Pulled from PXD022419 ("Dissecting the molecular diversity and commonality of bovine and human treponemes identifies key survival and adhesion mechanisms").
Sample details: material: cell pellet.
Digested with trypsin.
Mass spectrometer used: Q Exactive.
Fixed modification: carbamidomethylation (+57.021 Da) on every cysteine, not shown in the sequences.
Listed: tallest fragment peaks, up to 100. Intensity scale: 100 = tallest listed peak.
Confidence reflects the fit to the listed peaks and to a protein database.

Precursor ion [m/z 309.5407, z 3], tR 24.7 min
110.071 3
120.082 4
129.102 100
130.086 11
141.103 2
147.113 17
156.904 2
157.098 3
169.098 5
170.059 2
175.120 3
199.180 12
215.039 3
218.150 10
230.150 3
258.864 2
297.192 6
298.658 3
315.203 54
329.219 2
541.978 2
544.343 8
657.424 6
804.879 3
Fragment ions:
m/z 147.113: y1 +K
m/z 218.150: y2 +A
m/z 315.203: y3 +P
m/z 544.343: y5 +TK
m/z 657.424: y6 +L
m/z 329.219: y6++
m/z 157.098: b2 +GV
m/z 130.086: y1-NH3
m/z 297.192: y3-H2O
m/z 129.102: a2
m/z 141.103: internal PA-CO
m/z 169.098: internal PA
m/z 230.150: internal TK
ID: GVLLTKPAK 0.99
Precursor mass error: +4.5 ppm; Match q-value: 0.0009; Protein match: Outer membrane protein assembly factor BamA (HMPREF9195_01345, A0AA87NRY2); Residues: 205-213; Neutral mass: 925.600 Da; Order not fixed by the main ion series: G1-V2, T5-K6